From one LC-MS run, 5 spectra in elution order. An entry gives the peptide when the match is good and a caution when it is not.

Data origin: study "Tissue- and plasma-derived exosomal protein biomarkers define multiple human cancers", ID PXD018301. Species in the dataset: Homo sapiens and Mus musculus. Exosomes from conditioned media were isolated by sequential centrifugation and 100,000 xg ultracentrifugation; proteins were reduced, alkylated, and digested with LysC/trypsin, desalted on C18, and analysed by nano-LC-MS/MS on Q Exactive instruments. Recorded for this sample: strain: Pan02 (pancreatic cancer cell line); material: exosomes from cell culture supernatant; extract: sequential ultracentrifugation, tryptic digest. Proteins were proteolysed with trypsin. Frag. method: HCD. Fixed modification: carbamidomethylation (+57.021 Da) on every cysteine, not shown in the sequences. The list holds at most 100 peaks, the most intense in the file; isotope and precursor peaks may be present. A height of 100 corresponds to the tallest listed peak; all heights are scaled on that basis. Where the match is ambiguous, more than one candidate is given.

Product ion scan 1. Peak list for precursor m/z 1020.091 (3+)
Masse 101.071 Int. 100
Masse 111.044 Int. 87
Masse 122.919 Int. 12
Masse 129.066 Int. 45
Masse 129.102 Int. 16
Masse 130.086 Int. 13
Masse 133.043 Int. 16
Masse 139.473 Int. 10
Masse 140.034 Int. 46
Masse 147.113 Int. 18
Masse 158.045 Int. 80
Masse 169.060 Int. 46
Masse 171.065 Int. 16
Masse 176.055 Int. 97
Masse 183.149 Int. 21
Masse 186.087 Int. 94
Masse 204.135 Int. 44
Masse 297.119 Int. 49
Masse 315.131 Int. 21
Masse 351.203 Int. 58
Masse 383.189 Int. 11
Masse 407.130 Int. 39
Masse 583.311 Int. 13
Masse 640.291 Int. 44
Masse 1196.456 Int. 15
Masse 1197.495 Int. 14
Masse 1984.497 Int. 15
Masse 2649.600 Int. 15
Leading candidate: EGQPICSQRGECLCGQCVCHSSDFGK via the M+2 peak (0.60) / something unlisted (0.40)
Ions assigned:
  101.07 immonium Q
  129.10 y1-H2O
  130.09 y1-NH3
  133.04 immonium C(cam)
  147.11 y1
  169.06 b2-H2O
  204.14 y2
  297.12 b3-H2O
  315.13 b3
  351.20 y3
  640.29 y6

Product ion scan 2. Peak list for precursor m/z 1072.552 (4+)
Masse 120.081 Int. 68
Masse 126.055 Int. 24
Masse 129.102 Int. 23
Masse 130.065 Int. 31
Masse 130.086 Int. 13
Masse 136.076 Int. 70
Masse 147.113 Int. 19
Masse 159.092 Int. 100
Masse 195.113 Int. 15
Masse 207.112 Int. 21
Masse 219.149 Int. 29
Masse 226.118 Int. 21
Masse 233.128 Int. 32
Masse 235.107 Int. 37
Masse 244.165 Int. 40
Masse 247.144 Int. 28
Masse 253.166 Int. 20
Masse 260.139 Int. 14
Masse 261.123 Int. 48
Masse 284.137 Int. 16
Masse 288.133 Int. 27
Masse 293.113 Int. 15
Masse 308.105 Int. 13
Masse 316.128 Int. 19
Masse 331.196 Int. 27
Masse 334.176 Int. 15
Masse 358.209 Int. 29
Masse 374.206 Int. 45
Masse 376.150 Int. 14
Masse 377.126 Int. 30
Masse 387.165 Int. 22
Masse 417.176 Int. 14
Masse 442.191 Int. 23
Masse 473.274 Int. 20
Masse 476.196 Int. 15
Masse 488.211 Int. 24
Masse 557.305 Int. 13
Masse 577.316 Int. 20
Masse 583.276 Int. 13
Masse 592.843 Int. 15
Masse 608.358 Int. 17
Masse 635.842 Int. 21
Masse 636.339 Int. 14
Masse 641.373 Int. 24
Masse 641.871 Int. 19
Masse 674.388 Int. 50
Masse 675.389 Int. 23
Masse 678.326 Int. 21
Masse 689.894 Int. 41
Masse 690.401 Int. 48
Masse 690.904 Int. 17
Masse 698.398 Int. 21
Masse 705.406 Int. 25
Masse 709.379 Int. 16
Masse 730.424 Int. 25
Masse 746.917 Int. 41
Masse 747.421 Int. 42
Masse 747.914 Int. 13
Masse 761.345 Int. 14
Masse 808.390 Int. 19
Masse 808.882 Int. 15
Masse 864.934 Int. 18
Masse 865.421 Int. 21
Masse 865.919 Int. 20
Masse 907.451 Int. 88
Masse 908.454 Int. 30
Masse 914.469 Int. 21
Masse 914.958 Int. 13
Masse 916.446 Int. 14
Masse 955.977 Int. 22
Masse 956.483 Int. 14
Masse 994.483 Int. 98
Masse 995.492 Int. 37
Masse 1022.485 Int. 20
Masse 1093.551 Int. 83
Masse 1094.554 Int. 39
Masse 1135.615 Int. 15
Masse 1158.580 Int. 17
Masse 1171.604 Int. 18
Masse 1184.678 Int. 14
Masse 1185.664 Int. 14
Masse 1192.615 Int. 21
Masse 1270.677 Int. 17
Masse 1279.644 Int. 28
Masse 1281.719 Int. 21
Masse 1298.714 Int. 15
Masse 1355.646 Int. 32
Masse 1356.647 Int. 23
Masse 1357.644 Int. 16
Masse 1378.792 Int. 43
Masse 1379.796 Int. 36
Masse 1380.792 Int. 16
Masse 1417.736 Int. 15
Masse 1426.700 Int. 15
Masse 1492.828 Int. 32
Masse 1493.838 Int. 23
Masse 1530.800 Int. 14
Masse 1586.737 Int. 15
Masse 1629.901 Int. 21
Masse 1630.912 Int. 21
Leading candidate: LRPLSYPQTDVFLICFSLVSPASFEN[Deamidated]VRAKWYPEVR via the M+1 peak (0.40) / LRPLSYPQTDVFLICFSLVSPASFENVRAKWYPEVR via the M+2 peak (0.20) / something unlisted (0.40)
Ions assigned for the first candidate:
  120.08 immonium F
  136.08 immonium Y
  159.09 immonium W
  253.17 b2-NH3
  635.84 b11++
  636.34 b11++ 13C
  709.38 b12++
  730.42 b6
  1171.60 b10
  1270.68 b11
  1417.74 b12

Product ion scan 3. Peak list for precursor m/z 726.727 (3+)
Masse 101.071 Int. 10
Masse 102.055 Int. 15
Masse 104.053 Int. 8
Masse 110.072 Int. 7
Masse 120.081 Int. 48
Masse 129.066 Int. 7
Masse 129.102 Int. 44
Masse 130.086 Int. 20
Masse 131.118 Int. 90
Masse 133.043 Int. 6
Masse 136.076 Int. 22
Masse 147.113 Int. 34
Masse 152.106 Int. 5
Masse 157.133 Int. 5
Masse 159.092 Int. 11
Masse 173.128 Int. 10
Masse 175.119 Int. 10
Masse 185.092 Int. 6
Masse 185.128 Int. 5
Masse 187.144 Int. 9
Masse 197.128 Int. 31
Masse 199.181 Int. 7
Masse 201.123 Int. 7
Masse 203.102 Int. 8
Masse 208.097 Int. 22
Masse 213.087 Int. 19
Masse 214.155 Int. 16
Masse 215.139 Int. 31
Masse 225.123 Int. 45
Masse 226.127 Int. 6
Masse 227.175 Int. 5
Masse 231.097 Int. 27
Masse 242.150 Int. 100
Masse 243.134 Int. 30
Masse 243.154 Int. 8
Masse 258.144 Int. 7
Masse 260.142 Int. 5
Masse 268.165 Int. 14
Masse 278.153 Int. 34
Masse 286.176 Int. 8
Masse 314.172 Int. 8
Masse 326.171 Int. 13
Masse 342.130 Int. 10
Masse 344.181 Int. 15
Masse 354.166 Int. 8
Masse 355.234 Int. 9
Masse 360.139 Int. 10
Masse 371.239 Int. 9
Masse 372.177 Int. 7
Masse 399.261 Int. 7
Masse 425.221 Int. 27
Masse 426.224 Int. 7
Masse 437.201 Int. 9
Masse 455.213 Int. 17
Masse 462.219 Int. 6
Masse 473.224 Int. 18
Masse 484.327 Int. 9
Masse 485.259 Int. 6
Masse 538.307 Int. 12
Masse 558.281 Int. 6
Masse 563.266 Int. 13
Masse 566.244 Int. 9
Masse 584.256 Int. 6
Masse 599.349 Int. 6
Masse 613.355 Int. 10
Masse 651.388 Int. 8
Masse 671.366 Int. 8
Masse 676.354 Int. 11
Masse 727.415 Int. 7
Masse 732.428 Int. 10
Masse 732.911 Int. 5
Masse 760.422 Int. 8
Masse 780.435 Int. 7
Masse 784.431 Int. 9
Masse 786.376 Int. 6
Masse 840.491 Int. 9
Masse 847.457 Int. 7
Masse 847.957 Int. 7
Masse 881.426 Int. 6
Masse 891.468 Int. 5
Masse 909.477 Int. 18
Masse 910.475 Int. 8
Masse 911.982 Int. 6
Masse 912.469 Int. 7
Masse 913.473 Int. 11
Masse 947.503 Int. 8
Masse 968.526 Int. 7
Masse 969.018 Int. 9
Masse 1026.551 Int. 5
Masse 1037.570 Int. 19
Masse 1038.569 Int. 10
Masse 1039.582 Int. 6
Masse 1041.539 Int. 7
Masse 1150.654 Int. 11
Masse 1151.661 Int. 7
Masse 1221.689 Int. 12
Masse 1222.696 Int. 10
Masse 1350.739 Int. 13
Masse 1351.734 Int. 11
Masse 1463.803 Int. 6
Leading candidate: LQLETEIEALKEELLFMK via the M+1 peak (0.85) / something unlisted (0.15)
Modifications: none
Bond coverage: 15 of 17
Ions assigned:
  101.07 immonium Q
  102.06 immonium E
  104.05 immonium M
  120.08 immonium F
  129.10 y1-H2O
  130.09 y1-NH3
  147.11 y1
  214.16 a2
  225.12 b2-NH3
  226.13 b2-NH3 13C
  242.15 b2
  243.15 b2 13C
  260.14 y2-H2O
  278.15 y2
  314.17 internal-IEA
  326.17 internal-LET-H2O
  342.13 internal-ETE-H2O
  344.18 internal-LET
  354.17 internal-EIE-H2O
  355.23 b3
  360.14 internal-ETE
  372.18 internal-EIE
  425.22 y3
  426.22 y3 13C
  473.22 internal-LETE
  485.26 internal-EELL
  538.31 y4
  651.39 y5
  780.44 y6
  847.46 y14++
  847.96 y14++ 13C
  891.47 y7-H2O
  909.48 y7
  910.48 y7 13C
  911.98 y15++
  968.53 y16++
  1037.57 y8
  1038.57 y8 13C
  1039.58 y8 13C2
  1150.65 y9
  1151.66 y9 13C
  1221.69 y10
  1222.70 y10 13C
  1350.74 y11
  1351.73 y11 13C
  1463.80 y12

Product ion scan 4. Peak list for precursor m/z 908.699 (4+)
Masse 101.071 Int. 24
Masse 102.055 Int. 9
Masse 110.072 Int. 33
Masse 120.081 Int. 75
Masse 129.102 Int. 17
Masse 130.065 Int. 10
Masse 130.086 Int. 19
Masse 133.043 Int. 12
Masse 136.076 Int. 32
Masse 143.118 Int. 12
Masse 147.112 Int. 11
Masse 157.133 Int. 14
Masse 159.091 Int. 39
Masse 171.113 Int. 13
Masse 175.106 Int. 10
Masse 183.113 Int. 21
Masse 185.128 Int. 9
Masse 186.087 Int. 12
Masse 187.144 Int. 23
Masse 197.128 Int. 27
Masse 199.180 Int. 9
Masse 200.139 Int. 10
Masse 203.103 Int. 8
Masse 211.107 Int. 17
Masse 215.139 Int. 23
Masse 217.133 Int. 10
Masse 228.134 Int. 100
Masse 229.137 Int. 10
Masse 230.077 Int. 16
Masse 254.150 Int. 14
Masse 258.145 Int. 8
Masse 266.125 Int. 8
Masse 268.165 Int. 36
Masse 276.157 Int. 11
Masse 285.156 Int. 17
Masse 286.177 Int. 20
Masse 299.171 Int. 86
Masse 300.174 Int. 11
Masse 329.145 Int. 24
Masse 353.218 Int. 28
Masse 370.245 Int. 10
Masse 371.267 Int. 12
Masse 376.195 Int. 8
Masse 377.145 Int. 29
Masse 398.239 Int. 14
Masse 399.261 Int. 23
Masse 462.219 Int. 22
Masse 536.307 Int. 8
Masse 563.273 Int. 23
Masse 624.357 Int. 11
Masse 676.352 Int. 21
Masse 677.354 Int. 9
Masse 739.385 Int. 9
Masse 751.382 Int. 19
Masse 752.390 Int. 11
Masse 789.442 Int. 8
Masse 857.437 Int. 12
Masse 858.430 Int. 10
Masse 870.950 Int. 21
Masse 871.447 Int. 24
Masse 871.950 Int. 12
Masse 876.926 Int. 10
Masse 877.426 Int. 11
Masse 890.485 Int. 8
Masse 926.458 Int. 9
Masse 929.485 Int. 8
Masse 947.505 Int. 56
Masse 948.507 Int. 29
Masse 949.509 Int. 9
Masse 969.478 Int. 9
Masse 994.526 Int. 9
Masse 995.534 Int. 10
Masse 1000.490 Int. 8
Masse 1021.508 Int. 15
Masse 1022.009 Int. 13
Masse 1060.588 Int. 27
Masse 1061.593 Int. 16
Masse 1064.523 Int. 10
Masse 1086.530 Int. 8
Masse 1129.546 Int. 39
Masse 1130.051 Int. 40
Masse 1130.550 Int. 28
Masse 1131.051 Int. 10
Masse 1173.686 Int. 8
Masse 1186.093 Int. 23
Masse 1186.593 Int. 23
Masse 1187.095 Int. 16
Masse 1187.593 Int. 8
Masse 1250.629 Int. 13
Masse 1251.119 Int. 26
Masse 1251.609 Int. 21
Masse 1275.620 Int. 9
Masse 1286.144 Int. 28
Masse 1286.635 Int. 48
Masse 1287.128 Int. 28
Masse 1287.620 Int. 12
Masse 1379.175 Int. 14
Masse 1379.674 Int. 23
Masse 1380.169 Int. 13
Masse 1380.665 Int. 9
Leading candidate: LNAVVNDFWAEISESVDKIEVLYEDEGFRSR via the M+2 peak (0.80) / LNAVVN[Deamidated]DFWAEISESVDKIEVLYEDEGFRSR via the M+1 peak (0.05)
Ions assigned for the first candidate:
  102.06 immonium E
  120.08 immonium F
  136.08 immonium Y
  159.09 immonium W
  200.14 a2
  211.11 b2-NH3
  228.13 b2
  229.14 b2 13C
  285.16 internal-NAV
  299.17 b3
  300.17 b3 13C
  329.15 internal-VND
  370.25 a4
  376.20 y6++
  377.15 internal-NDF
  398.24 b4
  751.38 y6
  752.39 y6 13C
  870.95 y14++
  871.45 y14++ 13C
  871.95 y14++ 13C2
  969.48 y16-NH3++
  1021.51 y17++
  1022.01 y17++ 13C
  1129.55 y19++
  1130.05 y19++ 13C
  1130.55 y19++ 13C2
  1131.05 y19++ 13C3
  1186.09 y20++
  1186.59 y20++ 13C
  1187.10 y20++ 13C2
  1187.59 y20++ 13C3
  1250.63 y21++
  1286.14 y22++
  1286.64 y22++ 13C
  1287.13 y22++ 13C2
  1287.62 y22++ 13C3
  1379.18 y23++
  1379.67 y23++ 13C
  1380.17 y23++ 13C2
  1380.67 y23++ 13C3

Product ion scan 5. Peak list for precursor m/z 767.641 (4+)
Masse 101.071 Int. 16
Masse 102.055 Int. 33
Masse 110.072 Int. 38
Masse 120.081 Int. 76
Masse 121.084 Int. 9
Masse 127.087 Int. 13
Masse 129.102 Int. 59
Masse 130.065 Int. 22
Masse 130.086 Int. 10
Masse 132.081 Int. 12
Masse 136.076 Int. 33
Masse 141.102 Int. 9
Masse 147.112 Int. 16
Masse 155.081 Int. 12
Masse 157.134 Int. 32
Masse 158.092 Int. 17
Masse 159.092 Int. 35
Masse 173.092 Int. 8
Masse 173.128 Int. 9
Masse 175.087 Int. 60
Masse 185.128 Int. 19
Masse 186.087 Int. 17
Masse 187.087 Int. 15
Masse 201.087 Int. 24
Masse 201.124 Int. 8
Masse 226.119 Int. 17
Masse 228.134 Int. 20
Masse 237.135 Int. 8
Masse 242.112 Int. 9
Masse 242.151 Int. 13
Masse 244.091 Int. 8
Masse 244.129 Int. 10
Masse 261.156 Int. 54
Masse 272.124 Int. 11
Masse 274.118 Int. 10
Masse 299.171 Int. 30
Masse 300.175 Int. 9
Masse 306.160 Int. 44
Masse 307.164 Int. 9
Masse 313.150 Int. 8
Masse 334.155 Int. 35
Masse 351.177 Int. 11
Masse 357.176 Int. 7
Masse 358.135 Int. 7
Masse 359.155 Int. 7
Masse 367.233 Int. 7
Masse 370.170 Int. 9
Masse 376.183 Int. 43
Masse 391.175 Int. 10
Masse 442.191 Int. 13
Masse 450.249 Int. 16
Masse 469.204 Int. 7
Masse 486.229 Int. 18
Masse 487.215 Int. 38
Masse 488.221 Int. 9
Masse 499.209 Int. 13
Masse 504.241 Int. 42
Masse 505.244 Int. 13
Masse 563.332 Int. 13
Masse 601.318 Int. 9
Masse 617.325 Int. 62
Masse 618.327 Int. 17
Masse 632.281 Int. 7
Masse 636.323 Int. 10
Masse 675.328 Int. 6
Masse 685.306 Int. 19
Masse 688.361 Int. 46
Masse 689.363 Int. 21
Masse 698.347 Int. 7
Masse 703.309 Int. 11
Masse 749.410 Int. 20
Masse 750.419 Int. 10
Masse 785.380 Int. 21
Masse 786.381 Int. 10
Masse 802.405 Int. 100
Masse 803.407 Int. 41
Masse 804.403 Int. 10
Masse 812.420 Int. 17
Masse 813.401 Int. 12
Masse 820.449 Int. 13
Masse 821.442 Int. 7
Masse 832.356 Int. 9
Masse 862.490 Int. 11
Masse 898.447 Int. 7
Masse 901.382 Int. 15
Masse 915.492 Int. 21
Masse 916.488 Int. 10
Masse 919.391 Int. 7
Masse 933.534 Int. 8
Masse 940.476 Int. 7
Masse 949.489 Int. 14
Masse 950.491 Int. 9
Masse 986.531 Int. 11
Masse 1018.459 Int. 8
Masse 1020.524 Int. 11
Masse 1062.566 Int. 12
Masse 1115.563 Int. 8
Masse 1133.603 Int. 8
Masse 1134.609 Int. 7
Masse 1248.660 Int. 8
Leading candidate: FWGPSGAESVIGGVHVWLAEAINALQDNK via the M+2 peak (0.99)
Modifications: none
Bond coverage: 17 of 28
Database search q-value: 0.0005
From protein: Glypican-1 (Gpc1, Q9QZF2)
Position in protein: 303-331
Ions assigned:
  101.07 immonium Q
  102.06 immonium E
  110.07 immonium H
  120.08 immonium F
  121.08 immonium F 13C
  127.09 internal-GP-CO
  129.10 y1-H2O
  130.09 y1-NH3
  147.11 y1
  155.08 internal-GP
  157.13 internal-LA-CO
  158.09 internal-NA-CO
  159.09 immonium W
  173.09 internal-AE-CO
  185.13 internal-LA
  186.09 internal-NA
  201.09 internal-AE
  228.13 internal-IN
  237.14 internal-VH
  242.11 internal-GPS
  242.15 internal-LQ
  244.09 internal-QD
  244.13 y2-NH3
  261.16 y2
  272.12 internal-AEA
  299.17 internal-AIN
  300.18 internal-AIN 13C
  306.16 a2
  307.16 a2 13C
  313.15 internal-PSGA
  334.16 b2
  351.18 internal-GGVH
  357.18 internal-LQD
  358.14 internal-QDN
  359.16 y3-NH3
  376.18 y3
  391.18 b3
  442.19 internal-PSGAE
  486.23 y4-H2O
  487.22 y4-NH3
  488.22 y4-NH3 13C
  504.24 y4
  505.24 y4 13C
  617.33 y5
  618.33 y5 13C
  632.28 b6
  685.31 b7-H2O
  688.36 y6
  689.36 y6 13C
  785.38 y7-NH3
  786.38 y7-NH3 13C
  802.41 y7
  803.41 y7 13C
  804.40 y7 13C2
  832.36 b8
  901.38 b9-H2O
  915.49 y8
  916.49 y8 13C
  919.39 b9
  940.48 b18++
  986.53 y9
  1018.46 b10
  1115.56 y10